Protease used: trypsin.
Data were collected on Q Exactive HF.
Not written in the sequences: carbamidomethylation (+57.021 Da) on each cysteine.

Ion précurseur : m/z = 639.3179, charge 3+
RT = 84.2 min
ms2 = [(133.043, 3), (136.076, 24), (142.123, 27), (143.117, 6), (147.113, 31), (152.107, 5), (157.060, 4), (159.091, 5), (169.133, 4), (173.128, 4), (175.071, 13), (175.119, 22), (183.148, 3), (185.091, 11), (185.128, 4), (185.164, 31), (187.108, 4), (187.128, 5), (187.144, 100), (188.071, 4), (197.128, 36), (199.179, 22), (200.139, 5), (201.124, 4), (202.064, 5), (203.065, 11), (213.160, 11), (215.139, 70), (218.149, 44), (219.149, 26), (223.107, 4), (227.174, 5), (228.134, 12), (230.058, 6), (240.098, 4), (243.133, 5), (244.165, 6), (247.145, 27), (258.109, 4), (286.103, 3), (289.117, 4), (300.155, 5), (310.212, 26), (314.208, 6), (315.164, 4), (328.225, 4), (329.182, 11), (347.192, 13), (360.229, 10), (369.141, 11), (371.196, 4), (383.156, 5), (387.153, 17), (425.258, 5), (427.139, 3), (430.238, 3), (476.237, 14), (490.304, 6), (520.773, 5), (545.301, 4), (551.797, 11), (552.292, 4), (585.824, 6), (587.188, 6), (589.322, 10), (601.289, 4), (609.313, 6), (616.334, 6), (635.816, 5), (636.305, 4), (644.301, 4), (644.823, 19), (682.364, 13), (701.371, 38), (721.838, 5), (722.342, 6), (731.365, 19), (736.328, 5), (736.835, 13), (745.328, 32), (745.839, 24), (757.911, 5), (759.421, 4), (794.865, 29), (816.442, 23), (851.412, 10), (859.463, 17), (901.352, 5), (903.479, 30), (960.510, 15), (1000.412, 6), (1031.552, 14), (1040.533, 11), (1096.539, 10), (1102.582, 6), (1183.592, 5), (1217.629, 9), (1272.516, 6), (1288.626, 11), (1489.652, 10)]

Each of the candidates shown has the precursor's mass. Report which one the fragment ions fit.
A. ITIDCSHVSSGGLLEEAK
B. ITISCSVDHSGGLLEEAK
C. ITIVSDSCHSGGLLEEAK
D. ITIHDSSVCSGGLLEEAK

C; ITIVSDSCHSGGLLEEAK.

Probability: 99%
Marked peaks: y1 +K = 147.113 | y2 +A = 218.149 | y3 +E = 347.192 | y4 +E = 476.237 | y5 +L = 589.322 | y7 +GL = 759.421 | y8 +G = 816.442 | y9 +S = 903.479 | y10 +H = 1040.533 | y10^2+ = 520.773 | y12^2+ +SC = 644.301 | y14 +SD = 1489.652 | y14^2+ = 745.328 | y15^2+ +V = 794.865 | y16^2+ +I = 851.412 | b2 +IT = 215.139 | b3 +I = 328.225 | y2-H2O = 200.139 | y2-NH3 = 201.124 | y3-H2O = 329.182 | y14-H2O^2+ = 736.328 | b2-H2O = 197.128 | b3-H2O = 310.212 | a2 = 187.144 | int SD-CO = 175.071 | int IV-CO = 185.164 | int VS = 187.108 | int LL-CO = 199.179 | int SD = 203.065 | int IV = 213.160 | int LL = 227.174 | int GGL = 228.134 | int LE = 243.133 | int TIV = 314.208 | int SGGL = 315.164 | Imm-C(cam) = 133.043